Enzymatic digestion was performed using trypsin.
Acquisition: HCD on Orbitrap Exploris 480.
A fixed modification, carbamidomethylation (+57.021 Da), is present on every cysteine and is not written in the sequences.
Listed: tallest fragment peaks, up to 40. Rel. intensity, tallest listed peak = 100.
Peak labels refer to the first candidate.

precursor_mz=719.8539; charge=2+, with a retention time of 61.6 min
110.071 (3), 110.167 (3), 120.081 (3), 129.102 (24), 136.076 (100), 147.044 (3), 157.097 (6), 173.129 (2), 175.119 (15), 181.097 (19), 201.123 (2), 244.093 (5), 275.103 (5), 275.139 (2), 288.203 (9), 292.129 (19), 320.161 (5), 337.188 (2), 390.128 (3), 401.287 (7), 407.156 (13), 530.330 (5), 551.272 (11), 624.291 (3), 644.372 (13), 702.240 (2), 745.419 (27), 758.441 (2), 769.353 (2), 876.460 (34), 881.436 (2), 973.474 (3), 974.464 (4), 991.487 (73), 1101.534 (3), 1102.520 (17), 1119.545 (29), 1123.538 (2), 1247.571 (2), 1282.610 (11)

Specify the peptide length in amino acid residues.
The peptide has 12 residues.

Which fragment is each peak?
175.119 (y1 +R); 288.203 (y2 +L); 401.287 (y3 +I); 530.330 (y4 +E); 644.372 (y5 +N); 745.419 (y6 +T); 876.460 (y7 +M); 991.487 (y8 +D); 1119.545 (y9 +Q); 1282.610 (y10 +Y); 157.097 (b2 +GV); 320.161 (b3 +Y); 973.474 (y8-H2O); 974.464 (y8-NH3); 1101.534 (y9-H2O); 1102.520 (y9-NH3); 551.272 (y9-H2O 2+); 1247.571 (b11-NH3); 129.102 (a2); 244.093 (int(QD)); 292.129 (int(YQ)); 407.156 (int(YQD)); 136.076 (Imm-Y)

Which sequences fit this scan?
{"GVYQDMTNEILR": "confident, 99%"}